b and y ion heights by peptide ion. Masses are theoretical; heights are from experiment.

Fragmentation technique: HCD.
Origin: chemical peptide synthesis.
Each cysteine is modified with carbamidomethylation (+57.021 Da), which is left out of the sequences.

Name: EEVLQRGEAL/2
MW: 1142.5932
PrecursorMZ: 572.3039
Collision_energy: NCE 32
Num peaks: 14
132.102 28 y1+
203.139 23 y2+
259.092 52 b2+
358.161 11 b3+
393.727 2 y7++
471.238 11 b8++
545.304 26 y5+
673.363 72 y6+
755.405 7 b6+
786.447 100 y7+
885.515 67 y8+
941.469 17 b8+
1012.506 10 b9+
1014.558 5 y9+

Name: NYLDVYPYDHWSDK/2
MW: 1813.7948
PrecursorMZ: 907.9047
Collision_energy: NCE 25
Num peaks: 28
147.113 2 y1+
262.140 2 y2+
278.114 36 b2+
349.172 6 y3+
391.198 27 b3+
506.225 39 b4+
524.230 2 y8++
535.251 6 y4+
605.293 27 b5+
605.762 3 y9++
672.310 12 y5+
712.810 4 y11++
768.356 12 b6+
769.352 27 y12++
787.337 3 y6+
850.883 6 y13++
865.409 1 b7+
950.400 4 y7+
1047.453 100 y8+
1143.499 1 b9+
1210.516 67 y9+
1280.558 3 b10+
1309.585 19 y10+
1424.612 34 y11+
1466.638 3 b11+
1537.696 18 y12+
1553.670 1 b12+
1668.697 2 b13+

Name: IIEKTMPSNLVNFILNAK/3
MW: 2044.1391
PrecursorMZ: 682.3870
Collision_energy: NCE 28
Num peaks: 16
147.113 10 y1+
227.175 28 b2+
332.193 15 y3+
445.277 23 y4+
507.768 30 b9++
558.361 20 y5+
564.310 30 b10++
705.429 26 y6+
716.401 16 b6+
744.400 9 b13++
819.472 100 y7+
909.993 33 y16++
918.541 44 y8+
966.535 10 y17++
1014.529 43 b9+
1127.613 16 b10+

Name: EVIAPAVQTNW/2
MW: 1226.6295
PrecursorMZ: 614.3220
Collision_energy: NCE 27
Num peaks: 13
205.097 100 y1+
229.118 24 b2+
319.140 8 y2+
342.202 18 b3+
413.239 11 b4+
420.188 10 y3+
548.246 7 y4+
581.329 5 b6+
808.456 4 b8+
815.405 30 y7+
886.442 12 y8+
909.504 5 b9+
1023.547 56 b10+

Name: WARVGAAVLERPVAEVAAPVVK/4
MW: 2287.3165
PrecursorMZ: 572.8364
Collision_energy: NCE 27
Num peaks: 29
147.113 8 y1+
173.128 5 y3++
221.655 6 y4++
246.181 7 y2+
321.180 5 b6++
342.226 7 y7++
356.698 10 b7++
406.232 9 b8++
442.302 26 y4+
513.340 21 y5+
526.319 5 y15+++
535.967 7 b15+++
584.377 60 y6+
618.377 4 y12++
641.352 9 b6+
682.898 33 y13++
701.420 14 y21+++
703.407 13 b13++
712.389 44 b7+
738.925 30 b14++
739.440 89 y14++
788.975 16 y15++
803.447 100 b15++
811.457 17 b8+
812.488 13 y8+
824.493 4 y16++
852.981 18 b16++
888.499 6 b17++
888.523 6 y18++

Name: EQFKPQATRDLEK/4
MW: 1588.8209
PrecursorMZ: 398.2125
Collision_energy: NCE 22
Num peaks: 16
147.113 6 y1+
258.108 1 b2+
353.193 49 y9+++
381.211 2 y6++
389.239 2 y3+
395.891 64 y10+++
416.730 12 y7++
438.898 1 b11+++
444.914 94 y11+++
465.738 1 b8++
480.759 6 y8++
487.600 3 y12+++
504.266 1 y4+
529.285 100 y9++
593.333 2 y10++
832.452 1 y7+

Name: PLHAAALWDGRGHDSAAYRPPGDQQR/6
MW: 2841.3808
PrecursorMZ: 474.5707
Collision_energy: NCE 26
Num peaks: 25
175.119 11 y1+
210.124 4 b4++
211.144 10 b2+
245.642 8 b5++
303.178 7 y2+
348.203 9 b3+
399.199 3 y7++
419.240 9 b4+
431.236 13 y3+
461.574 7 b13+++
477.249 5 y8++
488.256 16 b9++
490.277 5 b5+
499.916 5 b14+++
552.606 5 b16+++
558.781 29 y9++
561.314 12 b6+
576.285 6 b17+++
594.299 100 y10++
623.302 8 y17+++
629.818 29 y11++
673.334 11 y12++
674.398 10 b7+
723.670 11 y19+++
797.390 5 y7+

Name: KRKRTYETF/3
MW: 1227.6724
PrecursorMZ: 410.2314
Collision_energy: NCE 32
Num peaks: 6
166.086 81 y1+
267.134 13 y2+
335.727 4 b5++
417.259 13 b6++
481.780 100 b7++
532.304 37 b8++

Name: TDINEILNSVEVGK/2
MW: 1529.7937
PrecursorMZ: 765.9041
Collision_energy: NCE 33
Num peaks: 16
147.113 33 y1+
204.134 60 y2+
217.082 61 b2+
303.203 32 y3+
330.166 11 b3+
432.245 35 y4+
444.209 16 b4+
531.314 9 y5+
573.251 30 b5+
618.346 21 y6+
686.336 15 b6+
732.389 55 y7+
845.473 100 y8+
958.557 58 y9+
1087.599 30 y10+
1201.642 53 y11+